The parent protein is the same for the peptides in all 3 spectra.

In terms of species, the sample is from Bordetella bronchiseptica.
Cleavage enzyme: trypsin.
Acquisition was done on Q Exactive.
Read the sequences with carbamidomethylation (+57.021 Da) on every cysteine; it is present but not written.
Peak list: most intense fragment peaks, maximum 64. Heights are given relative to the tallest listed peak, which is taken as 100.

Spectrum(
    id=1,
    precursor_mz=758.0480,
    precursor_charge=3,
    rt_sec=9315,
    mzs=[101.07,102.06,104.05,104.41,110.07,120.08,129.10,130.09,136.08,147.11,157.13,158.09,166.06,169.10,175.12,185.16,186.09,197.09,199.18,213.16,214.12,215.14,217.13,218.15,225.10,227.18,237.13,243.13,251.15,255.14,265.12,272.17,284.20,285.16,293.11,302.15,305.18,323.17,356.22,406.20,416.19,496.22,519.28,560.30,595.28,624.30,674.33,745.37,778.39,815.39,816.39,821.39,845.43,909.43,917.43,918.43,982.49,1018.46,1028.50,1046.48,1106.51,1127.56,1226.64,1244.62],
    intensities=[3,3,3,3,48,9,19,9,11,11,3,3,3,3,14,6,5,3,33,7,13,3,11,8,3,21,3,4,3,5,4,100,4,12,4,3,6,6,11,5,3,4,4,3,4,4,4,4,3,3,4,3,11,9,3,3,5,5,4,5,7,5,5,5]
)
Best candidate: LLEYLHSDGVVHGLDM(ox)ATSAK, probability 0.99
Interpreted peaks: 102.06 [imm E] | 104.05 [imm M] | 110.07 [imm H] | 129.10 [y1-H2O] | 130.09 [y1-NH3] | 136.08 [imm Y] | 147.11 [y1] | 199.18 [a2] | 218.15 [y2] | 227.18 [b2] | 305.18 [y3] | 356.22 [b3] | 406.20 [int(LEY)] | 519.28 [b4] | 560.30 [y6-CH4SO] | 624.30 [y6] | 845.43 [y9-CH4SO] | 909.43 [y9] | 1028.50 [b9] | 1046.48 [y10] | 1127.56 [b10] | 1226.64 [b11] | 1244.62 [y12]
Probable second peptide in the scan: VNAMVYGGHVLLTGDAPTEEAK [z=3] - 214.12 [b2] | 285.16 [b3] | 416.19 [b4] | 674.33 [y6] | 745.37 [y7] | 917.43 [y9] | 1018.46 [y10]

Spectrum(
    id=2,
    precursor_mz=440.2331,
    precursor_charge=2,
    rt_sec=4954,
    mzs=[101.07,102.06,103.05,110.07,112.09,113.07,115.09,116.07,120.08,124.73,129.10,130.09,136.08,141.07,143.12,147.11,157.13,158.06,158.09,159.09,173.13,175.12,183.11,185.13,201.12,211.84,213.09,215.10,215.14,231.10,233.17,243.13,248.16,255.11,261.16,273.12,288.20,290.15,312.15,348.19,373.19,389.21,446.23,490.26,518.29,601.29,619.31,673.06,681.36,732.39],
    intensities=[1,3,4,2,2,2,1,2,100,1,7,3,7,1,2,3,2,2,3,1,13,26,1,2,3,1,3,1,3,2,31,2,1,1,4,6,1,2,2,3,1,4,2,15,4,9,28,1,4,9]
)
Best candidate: FLETVDR, probability 0.99
Interpreted peaks: 102.06 [imm E] | 112.09 [imm R-NH3] | 120.08 [imm F] | 158.09 [y1-NH3] | 173.13 [int(TV-CO)] | 175.12 [y1] | 183.11 [int(TV-H2O)] | 201.12 [int(TV)] | 213.09 [int(ET-H2O)] | 215.10 [int(VD)] | 215.14 [int(LE-CO)] | 231.10 [int(ET)] | 233.17 [a2] | 243.13 [int(LE)] | 261.16 [b2] | 273.12 [y2-NH3] | 290.15 [y2] | 389.21 [y3] | 490.26 [y4] | 601.29 [y5-H2O] | 619.31 [y5] | 732.39 [y6]

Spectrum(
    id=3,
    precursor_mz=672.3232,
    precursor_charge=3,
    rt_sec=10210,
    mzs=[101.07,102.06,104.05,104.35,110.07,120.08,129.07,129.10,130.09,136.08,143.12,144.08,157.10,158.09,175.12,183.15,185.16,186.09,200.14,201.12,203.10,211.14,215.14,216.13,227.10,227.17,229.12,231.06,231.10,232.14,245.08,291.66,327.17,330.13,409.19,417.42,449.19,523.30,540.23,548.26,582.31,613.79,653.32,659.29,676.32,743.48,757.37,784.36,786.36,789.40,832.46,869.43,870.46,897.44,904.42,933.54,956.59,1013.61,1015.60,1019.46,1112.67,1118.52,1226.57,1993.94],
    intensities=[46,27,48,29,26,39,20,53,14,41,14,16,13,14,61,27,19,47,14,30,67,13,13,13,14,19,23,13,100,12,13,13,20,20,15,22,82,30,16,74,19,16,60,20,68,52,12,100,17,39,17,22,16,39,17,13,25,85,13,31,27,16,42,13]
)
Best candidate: RHDMLMIVDDIQVGCGR, probability 0.99
Interpreted peaks: 101.07 [imm Q] | 104.05 [imm M] | 110.07 [imm H] | 129.10 [int(VG-CO)] | 157.10 [int(VG)] | 158.09 [y1-NH3] | 175.12 [y1] | 201.12 [int(DI-CO)] | 229.12 [int(DI)] | 231.06 [int(DD)] | 232.14 [y2] | 327.17 [b5(2+)] | 330.13 [int(VDD)] | 409.19 [b3] | 449.19 [y4] | 540.23 [b4] | 548.26 [y5] | 613.79 [b10(2+)] | 653.32 [b5] | 659.29 [y6-NH3] | 676.32 [y6] | 784.36 [b6] | 789.40 [y7] | 897.44 [b7] | 904.42 [y8] | 1019.46 [y9] | 1118.52 [y10] | 1226.57 [b10]

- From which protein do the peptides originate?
  Diaminobutyrate--2-oxoglutarate transaminase (ectB, Q7WHI8).

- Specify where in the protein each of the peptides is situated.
  LLEYLHSDGVVHGLDMATSAK (63-83), FLETVDR (86-92), RHDMLMIVDDIQVGCGR (229-245).

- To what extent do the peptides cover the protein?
  Of 435 residues, they cover 45 (10%).